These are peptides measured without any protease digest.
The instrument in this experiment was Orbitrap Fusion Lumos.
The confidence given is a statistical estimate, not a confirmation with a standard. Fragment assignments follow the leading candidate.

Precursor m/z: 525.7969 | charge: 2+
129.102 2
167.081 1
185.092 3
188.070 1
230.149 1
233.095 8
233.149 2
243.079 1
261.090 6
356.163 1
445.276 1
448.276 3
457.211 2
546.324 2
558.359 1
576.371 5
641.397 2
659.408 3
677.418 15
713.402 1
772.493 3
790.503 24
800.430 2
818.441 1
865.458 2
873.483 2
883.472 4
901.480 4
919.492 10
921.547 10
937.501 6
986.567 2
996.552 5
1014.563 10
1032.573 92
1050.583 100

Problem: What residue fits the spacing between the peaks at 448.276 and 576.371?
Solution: Difference 128.095, in line with lysine (K) (residue mass 128.095).

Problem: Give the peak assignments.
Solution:
- 233.095: a(2)
- 233.149: y(2)
- 243.079: b(2)-H2O
- 261.090: b(2)
- 356.163: b(3)-H2O
- 445.276: int. TKKS
- 448.276: y(4)
- 457.211: b(4)-H2O
- 558.359: y(5)-H2O
- 576.371: y(5)
- 659.408: y(6)-H2O
- 677.418: y(6)
- 713.402: b(6)-H2O
- 772.493: y(7)-H2O
- 790.503: y(7)
- 800.430: b(7)-H2O
- 818.441: b(7)
- 901.480: b(8)-H2O
- 919.492: b(8)
- 921.547: y(8)
- 1050.583: prec

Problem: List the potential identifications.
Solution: EMLTKKSTL (99%)

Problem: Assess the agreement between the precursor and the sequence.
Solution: +0.2 ppm, based on a calculated m/z of 525.7968.

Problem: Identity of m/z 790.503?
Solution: The peak at m/z 790.503 is assigned to y(7), which represents the last 7 residues (LTKKSTL), charge 1+.

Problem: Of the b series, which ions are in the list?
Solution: b2, b7 and b8.